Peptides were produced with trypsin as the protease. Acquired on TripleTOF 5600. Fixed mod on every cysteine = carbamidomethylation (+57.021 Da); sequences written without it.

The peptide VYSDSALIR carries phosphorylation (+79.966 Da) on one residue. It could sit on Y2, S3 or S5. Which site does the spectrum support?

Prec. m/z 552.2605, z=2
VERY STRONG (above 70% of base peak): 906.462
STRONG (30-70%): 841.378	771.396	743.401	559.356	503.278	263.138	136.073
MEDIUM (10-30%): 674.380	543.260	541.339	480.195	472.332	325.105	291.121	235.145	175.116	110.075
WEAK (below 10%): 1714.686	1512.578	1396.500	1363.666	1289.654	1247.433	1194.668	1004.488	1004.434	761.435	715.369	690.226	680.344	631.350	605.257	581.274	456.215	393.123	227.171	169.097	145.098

ion(s): b2+ at 263.138 and y7+ at 841.378 | fits: S3 | does not fit: Y2. For y5+ at 559.356 and y6+ at 674.380, S3 gives a match and placement on S5 gives none. Result: site S3, VYS[+79.9663]DSALIR.

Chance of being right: 98%
Interpreted peaks:
  175.116 y1+
  472.332 y4+
  559.356 y5+
  674.380 y6+
  841.378 y7+
  1004.434 y8+
  263.138 b2+
  541.339 y5-H2O+
  743.401 y7-H3PO4+
  906.462 y8-H3PO4+
  605.257 b6-H3PO4+
  235.145 a2+
  503.278 precursor-H3PO4++
  543.260 precursor-H2O++
  136.073 imm. Y